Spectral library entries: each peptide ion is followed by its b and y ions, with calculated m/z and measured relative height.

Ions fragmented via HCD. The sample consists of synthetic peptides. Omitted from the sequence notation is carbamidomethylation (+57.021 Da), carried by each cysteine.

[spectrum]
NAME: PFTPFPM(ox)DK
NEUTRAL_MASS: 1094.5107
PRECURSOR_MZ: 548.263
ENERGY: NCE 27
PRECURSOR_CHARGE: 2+
# Peak m/z,Intensity %,annotation
147.113,2,y1
245.128,69,b2
262.140,2,y2
327.152,1,y5(2+)
346.176,58,b3
375.678,10,y6(2+)
409.175,1,y3
426.202,12,y7(2+)
443.229,1,b4
506.228,38,y4
590.297,3,b5
653.296,10,y5
687.350,2,b6
750.349,100,y6
834.385,1,b7
851.397,65,y7
949.412,1,b8
998.465,18,y8

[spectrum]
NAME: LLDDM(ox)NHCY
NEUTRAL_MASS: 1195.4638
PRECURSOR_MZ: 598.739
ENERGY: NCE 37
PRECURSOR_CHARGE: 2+
# Peak m/z,Intensity %,annotation
182.081,7,y1
227.175,44,b2
342.112,52,y2
342.202,8,b3
479.171,90,y3
593.214,23,y4
740.249,22,y5
855.276,29,y6
970.303,100,y7
1083.387,26,y8

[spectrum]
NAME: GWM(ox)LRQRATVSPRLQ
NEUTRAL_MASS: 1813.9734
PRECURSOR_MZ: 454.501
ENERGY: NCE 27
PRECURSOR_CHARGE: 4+
# Peak m/z,Intensity %,annotation
147.076,21,y1
244.108,10,b2
372.863,6,b9(3+)
475.620,10,y12(3+)
513.314,66,y4
519.281,27,b13(3+)
524.631,100,y13(3+)
558.790,25,b9(2+)
586.658,17,y14(3+)
600.346,20,y5
608.324,45,b10(2+)
651.840,8,b11(2+)

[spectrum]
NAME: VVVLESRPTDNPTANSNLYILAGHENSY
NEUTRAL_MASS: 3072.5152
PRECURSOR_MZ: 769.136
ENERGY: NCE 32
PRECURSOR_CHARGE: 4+
# Peak m/z,Intensity %,annotation
182.081,14,y1
199.144,100,b2
269.113,8,y2
298.213,35,b3
411.297,7,b4
583.777,4,y10(2+)
605.825,6,b11(2+)
649.258,11,y5
706.279,20,y6
740.857,6,y13(2+)
777.316,26,y7
783.472,17,b7
797.415,10,b15(2+)
833.397,4,y15(2+)
840.931,5,b16(2+)
890.400,45,y8
897.953,4,b17(2+)
954.495,10,b18(2+)
1003.484,24,y9
1096.600,5,b10
1166.548,19,y10
1210.643,20,b11
1279.632,5,y11

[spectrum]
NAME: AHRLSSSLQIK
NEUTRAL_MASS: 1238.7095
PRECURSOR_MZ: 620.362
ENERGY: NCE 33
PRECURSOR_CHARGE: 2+
# Peak m/z,Intensity %,annotation
147.113,60,y1
209.103,10,b2
260.197,42,y2
326.680,1,b6(2+)
365.204,7,b3
370.196,10,b7(2+)
388.255,6,y3
426.738,23,b8(2+)
478.288,3,b4
490.767,100,b9(2+)
501.340,3,y4
516.314,2,y9(2+)
547.309,13,b10(2+)
565.320,4,b5
584.844,4,y10(2+)
652.353,3,b6
675.404,2,y6
739.385,14,b7
762.436,2,y7
852.469,48,b8
875.520,5,y8
980.527,77,b9
1031.621,3,y9
1093.611,19,b10

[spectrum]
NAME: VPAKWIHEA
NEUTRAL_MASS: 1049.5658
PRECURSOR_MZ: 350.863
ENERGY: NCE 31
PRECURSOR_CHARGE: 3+
# Peak m/z,Intensity %,annotation
219.098,4,y2
356.156,100,y3
392.211,9,y6(2+)
427.730,9,y7(2+)
469.241,20,y4
476.256,8,y8(2+)
655.320,18,y5
783.415,23,y6
854.452,23,y7

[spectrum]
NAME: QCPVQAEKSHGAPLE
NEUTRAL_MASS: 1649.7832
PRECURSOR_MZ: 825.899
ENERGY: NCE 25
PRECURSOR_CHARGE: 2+
# Peak m/z,Intensity %,annotation
289.096,53,b2
358.197,100,y3
485.218,5,b4
486.256,6,y5
647.304,20,b12(2+)
681.854,78,y13(2+)
752.372,21,b14(2+)
761.870,8,y14(2+)
967.484,6,y9
1038.521,19,y10
1165.542,10,b10
1166.580,9,y11
1293.600,34,b12
1362.701,65,y13